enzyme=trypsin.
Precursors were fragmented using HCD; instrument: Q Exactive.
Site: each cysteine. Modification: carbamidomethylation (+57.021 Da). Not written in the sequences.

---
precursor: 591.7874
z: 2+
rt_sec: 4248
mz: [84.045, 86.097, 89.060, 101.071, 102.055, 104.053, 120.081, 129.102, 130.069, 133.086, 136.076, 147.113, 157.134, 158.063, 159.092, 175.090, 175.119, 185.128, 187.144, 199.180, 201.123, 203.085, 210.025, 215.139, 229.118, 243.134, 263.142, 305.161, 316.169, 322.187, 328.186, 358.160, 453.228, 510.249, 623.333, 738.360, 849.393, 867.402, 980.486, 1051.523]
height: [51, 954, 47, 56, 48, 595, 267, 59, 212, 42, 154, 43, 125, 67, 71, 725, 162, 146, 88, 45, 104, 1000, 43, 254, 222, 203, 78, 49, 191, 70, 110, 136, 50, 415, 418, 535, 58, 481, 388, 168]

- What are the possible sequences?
  MALEDIGMFR (0.99)

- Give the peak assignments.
  immonium E-H2O: 84.045
immonium L/I: 86.097
immonium E: 102.055
immonium M: 104.053
immonium F: 120.081
internal AL-CO: 157.134
a2: 175.090
y1: 175.119
internal AL: 185.128
internal DI-CO: 201.123
b2: 203.085
internal LE-CO: 215.139
internal DI: 229.118
internal LE: 243.134
y2-NH3: 305.161
b3: 316.169
y2: 322.187
internal LED: 358.160
y3: 453.228
y4: 510.249
y5: 623.333
y6: 738.360
y7-H2O: 849.393
y7: 867.402
y8: 980.486
y9: 1051.523

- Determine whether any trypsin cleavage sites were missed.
  No missed sites.